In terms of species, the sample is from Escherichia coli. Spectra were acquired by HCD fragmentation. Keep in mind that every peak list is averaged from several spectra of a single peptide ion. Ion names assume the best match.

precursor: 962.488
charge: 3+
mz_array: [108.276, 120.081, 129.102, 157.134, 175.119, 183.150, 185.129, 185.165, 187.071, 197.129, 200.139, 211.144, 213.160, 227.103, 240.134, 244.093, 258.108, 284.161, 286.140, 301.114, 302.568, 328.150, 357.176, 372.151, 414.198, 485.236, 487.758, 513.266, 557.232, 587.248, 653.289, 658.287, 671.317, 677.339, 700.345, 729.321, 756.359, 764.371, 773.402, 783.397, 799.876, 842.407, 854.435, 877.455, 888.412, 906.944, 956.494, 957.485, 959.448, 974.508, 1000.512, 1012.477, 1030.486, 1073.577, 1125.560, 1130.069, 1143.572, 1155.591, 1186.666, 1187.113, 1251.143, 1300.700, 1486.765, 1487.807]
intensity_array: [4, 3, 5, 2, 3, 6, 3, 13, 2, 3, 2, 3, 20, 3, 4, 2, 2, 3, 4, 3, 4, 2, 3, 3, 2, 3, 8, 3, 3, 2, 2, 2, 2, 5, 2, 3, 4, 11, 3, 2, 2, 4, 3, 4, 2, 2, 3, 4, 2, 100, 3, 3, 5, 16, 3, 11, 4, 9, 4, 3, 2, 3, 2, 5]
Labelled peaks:
175.119 y1 +R
677.339 y6
764.371 y7 +S
877.455 y8 +L
974.508 y9 +P
487.758 y9²⁺
1073.577 y10 +V
1186.666 y11 +L
1300.700 y12 +N
1486.765 y14 +GE
888.412 b8
959.448 b9 +A
1030.486 b10 +A
1143.572 b11 +I
957.485 y9-NH3
197.129 b2-H2O
284.161 b3-H2O
1012.477 b10-H2O
1125.560 b11-H2O
157.134 int AI-CO
183.150 int PL-CO
185.129 int AI
185.165 int LV-CO
187.071 int GE
211.144 int PL
213.160 int LV
227.103 int PE
244.093 int EN
258.108 int AGE
286.140 int TSP
301.114 int GEN
328.150 int PET
357.176 int ENL
372.151 int AGEN
414.198 int GENL
587.248 int PETC[Carbamidomethyl]V
658.287 int PETC[Carbamidomethyl]VA
Proposed peptide: LTSPETC[Carbamidomethyl]VAAIGQAGENLVPLSGMLNSR
Confidence: good, 90%
Modifications: carbamidomethylation on C7
Formula: C121H205N35O42S2
Theoretical neutral mass: 2884.4423 Da
Explained intensity: 74%
Bond coverage: 13 of 27
Protein match: Uncharacterized oxidoreductase YdhV (ydhV, P76192)
Taxon: Escherichia coli